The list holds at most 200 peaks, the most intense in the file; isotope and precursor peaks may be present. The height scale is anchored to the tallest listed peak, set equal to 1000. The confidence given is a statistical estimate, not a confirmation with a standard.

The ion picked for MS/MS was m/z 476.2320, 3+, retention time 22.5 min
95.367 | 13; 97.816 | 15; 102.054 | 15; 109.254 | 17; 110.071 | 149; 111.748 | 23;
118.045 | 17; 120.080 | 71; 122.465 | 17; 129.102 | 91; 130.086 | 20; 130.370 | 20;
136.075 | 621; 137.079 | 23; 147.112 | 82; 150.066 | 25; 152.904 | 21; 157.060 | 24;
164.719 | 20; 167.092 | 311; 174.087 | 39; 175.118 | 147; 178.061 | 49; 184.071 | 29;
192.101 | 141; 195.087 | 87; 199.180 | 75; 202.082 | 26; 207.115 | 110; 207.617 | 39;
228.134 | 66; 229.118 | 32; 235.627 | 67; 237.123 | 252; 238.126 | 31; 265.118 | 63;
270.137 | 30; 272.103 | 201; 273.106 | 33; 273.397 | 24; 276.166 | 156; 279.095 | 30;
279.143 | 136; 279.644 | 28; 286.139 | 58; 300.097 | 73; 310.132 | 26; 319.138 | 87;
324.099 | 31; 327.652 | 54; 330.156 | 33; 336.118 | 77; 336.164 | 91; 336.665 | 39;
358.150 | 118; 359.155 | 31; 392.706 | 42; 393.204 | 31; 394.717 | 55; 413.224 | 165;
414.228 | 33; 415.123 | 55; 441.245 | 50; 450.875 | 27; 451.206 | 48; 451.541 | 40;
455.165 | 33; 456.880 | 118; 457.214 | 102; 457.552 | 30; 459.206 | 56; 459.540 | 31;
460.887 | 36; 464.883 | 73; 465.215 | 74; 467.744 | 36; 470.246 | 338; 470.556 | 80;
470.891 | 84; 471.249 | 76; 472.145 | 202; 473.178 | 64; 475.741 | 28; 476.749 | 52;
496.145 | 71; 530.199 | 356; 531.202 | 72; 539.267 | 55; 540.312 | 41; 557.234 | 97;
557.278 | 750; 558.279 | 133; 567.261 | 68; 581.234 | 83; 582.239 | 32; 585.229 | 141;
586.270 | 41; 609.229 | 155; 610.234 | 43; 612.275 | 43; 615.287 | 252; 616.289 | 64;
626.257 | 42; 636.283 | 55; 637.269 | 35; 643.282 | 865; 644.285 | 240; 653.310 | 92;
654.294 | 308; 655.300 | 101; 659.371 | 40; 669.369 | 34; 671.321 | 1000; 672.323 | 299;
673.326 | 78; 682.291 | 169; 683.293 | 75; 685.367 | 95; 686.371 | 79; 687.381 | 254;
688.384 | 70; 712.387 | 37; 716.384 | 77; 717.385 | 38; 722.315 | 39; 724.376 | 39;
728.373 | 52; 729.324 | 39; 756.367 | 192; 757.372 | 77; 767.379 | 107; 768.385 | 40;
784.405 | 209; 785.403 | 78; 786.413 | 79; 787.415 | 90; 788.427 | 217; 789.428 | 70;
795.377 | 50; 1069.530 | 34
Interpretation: (cam)-HYDGLLNSGHTR
Chance of being right: 50%
Alternative assignments: H(cam)YDGLLNSGHTR, 40%
Same sequence; the site is what is uncertain.
Protein's organism: Prevotella intermedia
Assignments (top candidate):
| m/z | ion |
|---|---|
| 110.07 | immonium H |
| 136.08 | immonium Y |
| 137.08 | immonium Y 13C |
| 167.09 | a1 |
| 174.09 | int. NS-CO |
| 175.12 | y1 |
| 184.07 | int. NS-H2O |
| 195.09 | b1 |
| 202.08 | int. NS |
| 207.12 | y3^2 |
| 207.62 | y3^2 13C |
| 228.13 | int. LN |
| 235.63 | y4^2 |
| 270.14 | y5-H2O^2 |
| 276.17 | y2 |
| 279.10 | int. YD |
| 279.14 | y5^2 |
| 279.64 | y5^2 13C |
| 286.14 | int. DGL |
| 327.65 | y6-NH3^2 |
| 330.16 | a2 |
| 336.12 | int. YDG |
| 336.16 | y6^2 |
| 336.67 | y6^2 13C |
| 358.15 | b2 |
| 359.16 | b2 13C |
| 392.71 | y7^2 |
| 393.20 | y7^2 13C |
| 413.22 | y3 |
| 414.23 | y3 13C |
| 455.17 | b3-H2O |
| 470.25 | y4 |
| 470.56 | precursor-NH3^3 |
| 470.89 | precursor-NH3^3 13C |
| 471.25 | y4 13C |
| 473.18 | b3 |
| 530.20 | b4 |
| 531.20 | b4 13C |
| 539.27 | y5-H2O |
| 557.28 | y5 |
| 558.28 | y5 13C |
| 567.26 | b10-H2O^2 |
| 615.29 | a5 |
| 616.29 | a5 13C |
| 643.28 | b5 |
| 644.29 | b5 13C |
| 653.31 | y6-H2O |
| 654.29 | y6-NH3 |
| 655.30 | y6-NH3 13C |
| 671.32 | y6 |
| 672.32 | y6 13C |
| 673.33 | y6 13C2 |
| 728.37 | a6 |
| 756.37 | b6 |
| 757.37 | b6 13C |
| 767.38 | y7-NH3 |
| 768.39 | y7-NH3 13C |
| 784.41 | y7 |
| 785.40 | y7 13C |
| 786.41 | y7 13C2 |
| 1069.53 | y10 |

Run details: Material from Prevotella intermedia ATCC 25611 = DSM 20706 was analysed. Sample details: strain: ATCC 25611. The digesting enzyme was trypsin. Instrument | Orbitrap Fusion Lumos.